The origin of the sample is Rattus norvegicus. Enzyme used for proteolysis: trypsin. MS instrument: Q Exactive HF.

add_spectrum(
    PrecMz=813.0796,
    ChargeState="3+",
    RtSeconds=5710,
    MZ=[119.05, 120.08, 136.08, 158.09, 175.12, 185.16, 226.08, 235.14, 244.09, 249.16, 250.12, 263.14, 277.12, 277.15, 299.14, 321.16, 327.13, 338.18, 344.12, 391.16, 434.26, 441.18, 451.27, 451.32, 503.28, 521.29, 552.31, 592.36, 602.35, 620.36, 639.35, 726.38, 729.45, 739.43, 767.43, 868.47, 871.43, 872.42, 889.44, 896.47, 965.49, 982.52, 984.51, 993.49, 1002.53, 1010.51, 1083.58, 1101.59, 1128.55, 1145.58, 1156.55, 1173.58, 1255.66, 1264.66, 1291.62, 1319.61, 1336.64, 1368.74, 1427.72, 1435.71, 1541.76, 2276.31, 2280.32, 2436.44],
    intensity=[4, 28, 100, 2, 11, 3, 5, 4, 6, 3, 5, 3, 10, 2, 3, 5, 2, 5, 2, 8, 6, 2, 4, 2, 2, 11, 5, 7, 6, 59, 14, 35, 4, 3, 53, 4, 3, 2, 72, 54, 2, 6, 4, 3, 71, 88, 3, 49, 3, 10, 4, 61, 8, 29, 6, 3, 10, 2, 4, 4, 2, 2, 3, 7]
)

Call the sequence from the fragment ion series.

The precursor sits at m/z 813.0796 with charge 3+, so the neutral mass is 2436.217 Da.

y ions, from the C-terminus, starting at water plus a proton (19.018):
y1 175.12: +156.10 = R
y2 338.18: +163.06 = Y
y3 451.27: +113.09 = L/I
y4 552.31: +101.04 = T
y5 639.35: +87.04 = S
y6 726.38: +87.03 = S
y7 889.44: +163.06 = Y
y8 1002.53: +113.09 = L/I
y9 1101.59: +99.06 = V
y10 1264.66: +163.07 = Y
y11 1427.72: +163.06 = Y
y12 1541.76: +114.04 = N
Remainder from the last y ion to MH+: 895.46 = unidentified residues

The b ions, taken from the N-terminus, build up from a proton (1.007):
b1 434.26: +433.25 = E with the terminal +304.21
b2 521.29: +87.03 = S
b3 620.36: +99.07 = V
b4 767.43: +147.07 = F
b5 896.47: +129.04 = E
b6 1010.51: +114.04 = N
b7 1173.58: +163.07 = Y
b8 1336.64: +163.06 = Y
b9 1435.71: +99.07 = V

For the matched peptide, [TMTpro]-ESVFENYYVIYSSTLYR, the calculated mass is 2436.217 Da. The ladders do not distinguish L from I.

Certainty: 99%
Interpreted peaks:
| m/z | ion |
|---|---|
| 120.08 | imm(F) |
| 136.08 | imm(Y) |
| 158.09 | y1-NH3 |
| 175.12 | y1 |
| 226.08 | internal-EN-H2O |
| 235.14 | internal-YV-CO |
| 244.09 | internal-EN |
| 249.16 | internal-IY-CO |
| 263.14 | internal-YV |
| 277.12 | internal-FE |
| 277.15 | internal-IY |
| 299.14 | internal-YY-CO |
| 321.16 | y2-NH3 |
| 327.13 | internal-YY |
| 338.18 | y2 |
| 391.16 | internal-FEN |
| 434.26 | b1 |
| 441.18 | internal-NYY |
| 451.27 | y3 |
| 503.28 | b2-H2O |
| 521.29 | b2 |
| 552.31 | y4 |
| 592.36 | a3 |
| 602.35 | b3-H2O |
| 620.36 | b3 |
| 639.35 | y5 |
| 726.38 | y6 |
| 739.43 | a4 |
| 767.43 | b4 |
| 868.47 | a5 |
| 871.43 | y7-H2O |
| 872.42 | y7-NH3 |
| 889.44 | y7 |
| 896.47 | b5 |
| 982.52 | a6 |
| 984.51 | y8-H2O |
| 993.49 | b6-NH3 |
| 1002.53 | y8 |
| 1010.51 | b6 |
| 1083.58 | y9-H2O |
| 1101.59 | y9 |
| 1145.58 | a7 |
| 1156.55 | b7-NH3 |
| 1173.58 | b7 |
| 1264.66 | y10 |
| 1319.61 | b8-NH3 |
| 1336.64 | b8 |
| 1427.72 | y11 |
| 1435.71 | b9 |
| 1541.76 | y12 |